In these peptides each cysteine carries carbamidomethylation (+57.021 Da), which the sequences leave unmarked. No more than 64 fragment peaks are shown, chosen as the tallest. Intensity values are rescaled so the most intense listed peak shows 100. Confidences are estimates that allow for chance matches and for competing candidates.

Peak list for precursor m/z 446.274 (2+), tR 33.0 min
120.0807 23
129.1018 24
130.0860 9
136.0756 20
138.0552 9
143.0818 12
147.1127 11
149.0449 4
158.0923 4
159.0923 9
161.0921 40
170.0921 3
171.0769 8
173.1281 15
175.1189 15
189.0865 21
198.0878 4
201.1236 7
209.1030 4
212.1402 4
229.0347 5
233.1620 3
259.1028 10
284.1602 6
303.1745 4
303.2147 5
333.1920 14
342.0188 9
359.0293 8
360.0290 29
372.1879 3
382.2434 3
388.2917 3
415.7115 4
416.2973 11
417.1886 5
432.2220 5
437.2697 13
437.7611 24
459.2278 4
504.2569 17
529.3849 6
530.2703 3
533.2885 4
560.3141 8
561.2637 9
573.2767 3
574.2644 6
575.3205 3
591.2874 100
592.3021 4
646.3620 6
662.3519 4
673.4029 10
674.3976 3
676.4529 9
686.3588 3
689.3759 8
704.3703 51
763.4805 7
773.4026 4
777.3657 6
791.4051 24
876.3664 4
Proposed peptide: QSFLLKR - very strong, 99%
Modifications: none
Monoisotopic mass: 890.5338 Da
Matched intensity: 18%
From protein: Arf-GAP with GTPase, ANK repeat and PH domain-containing protein 2 (AGAP2, Q99490)
Protein positions: 680-686
Order not shown by the fragments: none
Assigned peaks: 120.0807 imm(F) | 158.0923 y1-NH3 | 175.1189 y1 | 198.0878 b2-H2O | 303.2147 y2 | 382.2434 y6++ | 416.2973 y3 | 437.2697 p-H2O++ | 437.7611 p-NH3++ | 459.2278 b4-NH3 | 529.3849 y4 | 676.4529 y5 | 763.4805 y6
Looks chimeric with: KLFADAEEEQR, charge 3, m/z 445.89; its peaks: 432.2220 y3 | 561.2637 y4 | 575.3205 b5 | 876.3664 y7

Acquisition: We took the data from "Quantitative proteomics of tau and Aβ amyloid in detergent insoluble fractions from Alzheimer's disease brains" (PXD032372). The sample material stems from Homo sapiens. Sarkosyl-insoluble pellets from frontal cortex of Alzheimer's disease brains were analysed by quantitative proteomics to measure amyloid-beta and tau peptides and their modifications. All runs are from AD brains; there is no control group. Recorded for this sample: material: frontal cortex; clinical group: Alzheimer's disease. Cleavage enzyme: trypsin. Which instrument and fragmentation? Orbitrap Eclipse and HCD.